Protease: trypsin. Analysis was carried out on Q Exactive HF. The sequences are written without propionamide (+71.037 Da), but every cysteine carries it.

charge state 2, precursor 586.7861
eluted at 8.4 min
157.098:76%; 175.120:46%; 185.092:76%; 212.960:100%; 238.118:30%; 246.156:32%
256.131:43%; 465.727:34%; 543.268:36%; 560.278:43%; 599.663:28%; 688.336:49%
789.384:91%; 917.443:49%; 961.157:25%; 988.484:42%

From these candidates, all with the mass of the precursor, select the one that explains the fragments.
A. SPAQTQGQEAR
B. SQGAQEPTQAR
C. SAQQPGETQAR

Answer A: SPAQTQGQEAR. In terms of matched b and y ions, the counts are 10 for A, 3 for B and 3 for C.

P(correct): 99%
Assigned peaks: y7 = 789.384, b2 = 185.092, a2 = 157.098, y6 = 688.336, y8 = 917.443, y1 = 175.120, y5 = 560.278, b3 = 256.131, y9 = 988.484, y10++ = 543.268, y2 = 246.156, b3-H2O = 238.118